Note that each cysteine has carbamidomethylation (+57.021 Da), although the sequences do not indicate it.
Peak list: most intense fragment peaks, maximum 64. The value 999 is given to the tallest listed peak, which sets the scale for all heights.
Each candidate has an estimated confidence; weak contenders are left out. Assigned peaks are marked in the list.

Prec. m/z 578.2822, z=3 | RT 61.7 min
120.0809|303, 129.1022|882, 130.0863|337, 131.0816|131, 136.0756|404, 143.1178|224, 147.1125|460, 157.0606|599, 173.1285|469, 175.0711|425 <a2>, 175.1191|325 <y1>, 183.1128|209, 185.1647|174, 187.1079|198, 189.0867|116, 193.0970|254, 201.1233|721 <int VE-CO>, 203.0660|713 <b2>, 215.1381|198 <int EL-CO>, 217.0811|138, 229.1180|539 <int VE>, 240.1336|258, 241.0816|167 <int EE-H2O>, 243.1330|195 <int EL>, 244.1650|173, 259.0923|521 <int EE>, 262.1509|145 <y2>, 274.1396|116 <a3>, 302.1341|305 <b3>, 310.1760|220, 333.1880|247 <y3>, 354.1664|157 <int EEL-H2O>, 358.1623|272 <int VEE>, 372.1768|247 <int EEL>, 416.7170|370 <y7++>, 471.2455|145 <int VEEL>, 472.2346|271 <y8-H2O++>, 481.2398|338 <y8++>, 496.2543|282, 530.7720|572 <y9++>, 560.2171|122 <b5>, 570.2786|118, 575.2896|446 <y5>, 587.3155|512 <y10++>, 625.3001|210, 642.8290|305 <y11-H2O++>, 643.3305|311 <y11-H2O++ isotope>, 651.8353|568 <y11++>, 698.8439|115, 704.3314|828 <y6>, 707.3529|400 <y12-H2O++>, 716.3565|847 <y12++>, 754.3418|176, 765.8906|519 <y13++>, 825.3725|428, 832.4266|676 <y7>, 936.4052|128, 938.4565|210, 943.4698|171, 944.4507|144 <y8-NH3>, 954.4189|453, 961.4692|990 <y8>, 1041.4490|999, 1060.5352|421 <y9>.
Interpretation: SDVEELVEKENQASR, probability 0.99
Error: -1.6 ppm; Bond coverage: 12 of 14; Measured neutral mass: 1731.825 Da; Residues whose order the peaks leave open: S1-D2, N11-Q12

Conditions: The origin of the sample is Homo sapiens. The sample: material: saphenous vein tissue; clinical group: normal saphenous vein; extract: 4 M guanidine hydrochloride extract. Precursors were fragmented using HCD.